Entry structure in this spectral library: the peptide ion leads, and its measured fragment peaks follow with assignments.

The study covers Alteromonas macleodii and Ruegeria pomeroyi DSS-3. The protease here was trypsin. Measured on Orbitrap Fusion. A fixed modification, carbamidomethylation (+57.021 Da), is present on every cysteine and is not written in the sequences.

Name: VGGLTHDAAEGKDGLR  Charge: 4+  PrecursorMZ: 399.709
157.10 [11](b2) 157.13 [5] 158.09 [8](y1-NH3) 159.08 [8](DA-CO internal) 159.11 [8] 167.09 [5] 171.11 [6](GL internal) 175.12 [39](y1) 186.12 [18](a3) 187.07 [10](DA internal)
187.14 [7](LT-CO internal) 195.09 [10] 211.12 [5](TH-CO internal) 215.14 [7](LT internal) 222.09 [5] 228.13 [14](GGL internal) 232.14 [5] 239.11 [25](TH internal) 253.09 [25](HD internal) 286.17 [5](y5-NH3^2)
294.68 [6](y5^2) 306.12 [6] 306.18 [12] 312.66 [6] 323.19 [30](y6^2) 324.13 [6](HDA internal) 329.18 [6](GGLT internal) 345.22 [100](y3) 348.18 [6] 354.14 [16](THD internal)
378.70 [13](y7-H2O^2) 390.19 [25](y11^3) 395.17 [6](HDAA internal) 423.23 [9](y8^2) 423.88 [21](y12^3) 425.17 [6] 438.25 [9] 443.22 [6](y4-NH3) 458.75 [10](y9^2) 460.25 [93](y4)
480.58 [9](y14^3) 493.92 [10] 496.21 [7] 499.59 [22](y15^3) 514.30 [8] 516.26 [22](y10^2) 524.21 [5] 539.32 [7] 570.34 [8](y5-H2O) 581.27 [9]
584.79 [43](y11^2) 588.35 [11](y5) 611.35 [8] 624.31 [12] 635.31 [25](y12^2) 645.37 [46](y6) 652.30 [16] 685.36 [9] 723.34 [16] 774.41 [17](y7)
845.45 [13](y8) 852.39 [9] 916.48 [19](y9) 1031.51 [26](y10)
Est. probability: 0.99

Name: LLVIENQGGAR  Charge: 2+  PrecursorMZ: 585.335
152.06 [4] 155.08 [5] 157.10 [6] 157.13 [4] 158.09 [7](y1-NH3) 171.11 [14] 173.09 [4] 173.13 [4] 175.12 [23](y1) 185.09 [4]
185.13 [5] 185.16 [81] 199.18 [79](a2) 201.09 [4] 213.16 [64] 227.18 [100](b2) 228.13 [8] 243.13 [5](IE internal) 270.18 [12] 272.12 [5]
281.22 [6] 284.20 [57] 298.18 [5] 303.18 [4](y3) 305.19 [5] 322.19 [9] 326.24 [23](b3) 355.27 [10] 360.20 [14](y4) 383.27 [12]
419.23 [9] 471.22 [6] 487.30 [5] 488.25 [7](y5) 529.28 [4] 573.31 [10] 602.30 [41](y6) 617.32 [22] 656.34 [5] 657.33 [10]
674.35 [57] 686.40 [7] 702.38 [6] 703.36 [4] 713.33 [7](y7-H2O) 714.32 [6](y7-NH3) 715.42 [6] 731.34 [75](y7) 767.36 [4] 772.36 [4]
787.43 [42] 801.46 [6] 825.45 [4] 826.46 [9] 827.43 [5] 844.43 [86](y8) 848.43 [4] 886.50 [10] 900.41 [10] 926.48 [4](y9-NH3)
939.53 [5] 943.49 [76](y9) 957.54 [29] 1056.59 [7](y10)
Est. probability: 0.99

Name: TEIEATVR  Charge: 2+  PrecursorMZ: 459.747
155.08 [6](AT-H2O internal) 158.09 [13](y1-NH3) 159.08 [9] 168.07 [17] 169.13 [12] 171.15 [6] 172.12 [5] 173.09 [5](AT internal) 175.12 [61](y1) 183.08 [6](EA-H2O internal)
185.09 [15] 185.16 [49] 187.07 [6] 197.13 [13] 201.09 [7](EA internal) 201.12 [8](TV internal) 203.10 [94](a2) 213.09 [6](b2-H2O) 213.16 [24] 215.14 [14](EI-CO internal)
217.14 [20] 231.10 [77](b2) 233.13 [8] 243.13 [10](EI internal) 244.16 [14] 246.16 [8] 248.16 [6] 257.16 [11](y2-NH3) 258.14 [5] 274.19 [7](y2)
275.15 [6] 284.12 [5] 304.16 [11] 339.06 [5] 346.18 [5] 373.69 [6] 375.23 [11](y3) 411.24 [15] 412.26 [8] 429.24 [5](y4-NH3)
446.27 [54](y4) 450.76 [8] 466.24 [6] 474.24 [13] 493.24 [5] 557.30 [10](y5-H2O) 558.29 [6] 573.26 [5] 575.31 [79](y5) 598.37 [6]
605.28 [26] 636.34 [5] 661.36 [7] 674.39 [11] 687.37 [6] 688.40 [100](y6) 693.37 [62] 704.35 [55] 718.37 [11] 746.38 [8]
761.43 [5] 799.43 [5](y7-H2O) 803.42 [9] 817.44 [8](y7)
Est. probability: 0.99

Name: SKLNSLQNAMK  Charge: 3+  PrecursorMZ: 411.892
153.10 [7] 158.09 [13](NA-CO internal) 171.11 [11] 173.13 [16] 186.09 [21](NA internal) 198.12 [10](b2-H2O) 202.08 [8](NS internal) 216.13 [29](b2) 225.10 [19] 226.08 [20]
228.13 [17](LN internal) 243.11 [24](QN internal) 251.65 [7] 252.10 [7] 256.64 [9](b5-H2O^2) 260.14 [7](y2-H2O) 265.16 [11] 267.17 [17] 268.13 [19] 269.13 [12]
278.15 [53](y2) 285.16 [13] 290.68 [14] 296.13 [23] 297.12 [50] 297.16 [11](LNS-H2O internal) 299.19 [15] 299.68 [30] 308.19 [17] 311.21 [30](b3-H2O)
314.15 [44](QNA internal) 315.17 [20](LNS internal) 317.13 [12](NAM internal) 329.22 [15](b3) 335.13 [10] 339.20 [7] 349.19 [37](y3) 352.16 [20] 381.21 [17] 398.24 [17]
417.21 [7] 425.25 [7](b4-H2O) 426.24 [18](b4-NH3) 427.18 [10] 443.26 [21](b4) 445.18 [11](QNAM internal) 446.21 [16](y4-NH3) 453.25 [14] 454.23 [10] 463.23 [52](y4)
471.26 [18] 495.26 [14] 511.32 [10] 512.28 [42](b5-H2O) 513.27 [31](b5-NH3) 530.29 [57](b5) 556.25 [7] 557.24 [7] 573.28 [36] 574.27 [100](y5-NH3)
591.29 [67](y5) 626.35 [7](b6-NH3) 643.38 [10](b6) 704.37 [6](y6)
Est. probability: 0.99

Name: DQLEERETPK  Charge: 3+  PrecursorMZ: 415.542
169.06 [12] 175.12 [8] 181.06 [14] 184.07 [10] 197.13 [20] 207.11 [8] 209.06 [22] 210.04 [11] 215.14 [16](LE-CO internal) 216.10 [7](a2)
226.08 [21](b2-H2O) 226.16 [27](y2-H2O) 227.07 [32](b2-NH3) 235.11 [29] 243.13 [12](LE internal) 244.09 [49](b2) 244.17 [84](y2) 252.14 [10] 263.10 [11] 277.12 [11]
280.13 [7] 294.15 [16] 315.68 [15](y5^2) 333.19 [10] 335.82 [10] 345.21 [12](y3) 371.20 [28](y6-H2O^2) 380.20 [65](y6^2) 384.19 [10] 387.20 [7](RET internal)
403.86 [7] 426.72 [21] 435.72 [59](y7-H2O^2) 444.73 [100](y7^2) 479.26 [8] 488.25 [8] 491.75 [10] 492.26 [19](y8-H2O^2) 494.72 [8] 498.23 [7]
501.27 [96](y8^2) 503.23 [18] 516.24 [19](ERET internal) 544.24 [7](EERE internal) 547.78 [10] 556.78 [44](y9-NH3^2) 617.29 [9] 627.27 [15] 645.28 [24] 657.32 [10]
714.35 [13] 730.37 [20] 740.36 [13] 741.38 [11] 742.37 [9](y6-NH3) 758.37 [38] 759.38 [26] 760.37 [11] 768.35 [7] 841.41 [10]
869.40 [19] 870.42 [13] 873.43 [11] 888.44 [15](y7)
Est. probability: 0.99

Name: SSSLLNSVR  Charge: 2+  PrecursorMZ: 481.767
155.12 [9] 157.06 [15](b2-H2O) 158.09 [9](y1-NH3) 173.09 [4] 173.13 [29](SL-CO internal) 175.07 [19](b2) 175.12 [40](y1) 183.11 [4](SL-H2O internal) 187.14 [19] 191.12 [12]
195.08 [4] 199.11 [7] 199.18 [5] 201.12 [12](SL internal) 212.10 [6] 215.14 [14] 216.10 [4] 218.15 [8] 223.07 [5] 225.10 [5]
226.08 [18] 226.12 [5] 227.10 [10] 240.10 [10] 243.13 [8] 244.09 [40](b3-H2O) 253.09 [12] 261.16 [5] 262.10 [9](b3) 270.14 [6]
274.19 [6](y2) 296.20 [6] 300.68 [6] 329.18 [5] 339.16 [4] 357.18 [9](b4-H2O) 361.22 [16](y3) 409.22 [6] 445.18 [6] 458.24 [10](y4-NH3)
465.24 [4] 471.27 [8] 472.26 [5] 473.18 [6] 475.26 [74](y4) 486.30 [9] 503.29 [18] 507.27 [6] 524.25 [4] 558.27 [5]
571.32 [7](y5-NH3) 577.27 [6] 588.35 [100](y5) 600.35 [64] 622.30 [5] 676.34 [5] 701.43 [35](y6) 713.43 [7] 720.39 [4] 736.40 [4]
743.34 [4] 788.46 [52](y7) 792.40 [9] 875.50 [5](y8)
Est. probability: 0.99